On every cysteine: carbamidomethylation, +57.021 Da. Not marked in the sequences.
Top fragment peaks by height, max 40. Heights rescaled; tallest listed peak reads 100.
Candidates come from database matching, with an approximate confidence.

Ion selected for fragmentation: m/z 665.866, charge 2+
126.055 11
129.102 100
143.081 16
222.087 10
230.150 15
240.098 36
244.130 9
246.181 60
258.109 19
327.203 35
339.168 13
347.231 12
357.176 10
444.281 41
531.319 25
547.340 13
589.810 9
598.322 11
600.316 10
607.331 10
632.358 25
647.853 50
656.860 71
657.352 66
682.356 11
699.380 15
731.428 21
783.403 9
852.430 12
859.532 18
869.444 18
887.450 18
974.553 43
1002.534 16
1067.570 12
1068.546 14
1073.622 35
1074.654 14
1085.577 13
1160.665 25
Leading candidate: [Acetyl]-QSVDKVTSPTKV
P(correct): 99%
Elemental formula: C57H99N15O21
Matched intensity: 70%
Bond coverage: 11 of 11
Protein match: Caldesmon (CALD1, Q05682)
Position in protein: 782-793
Neutral mass: 1329.717 Da
Peak assignments: y2 = 246.181, y3 = 347.231, y4 = 444.281, y5 = 531.319, y6 = 632.358, y7 = 731.428, y8 = 859.532, y9 = 974.553, y10 = 1073.622, y11 = 1160.665, b2 = 258.109, b3 = 357.176, b6 = 699.380, b8 = 887.450, b11^2+ = 607.331, b2-H2O = 240.098, b3-H2O = 339.168, b7-NH3 = 783.403, b8-H2O = 869.444, b11-H2O^2+ = 598.322, a1 = 143.081, precursor-H2O^2+ = 656.860, precursor-NH3^2+ = 657.352, int. TK = 230.150, int. DK = 244.130, int. PTK = 327.203

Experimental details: Organism of origin: Homo sapiens. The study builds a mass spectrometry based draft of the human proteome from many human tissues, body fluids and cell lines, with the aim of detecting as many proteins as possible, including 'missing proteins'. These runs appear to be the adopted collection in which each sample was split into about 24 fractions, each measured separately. Dissociation method: HCD.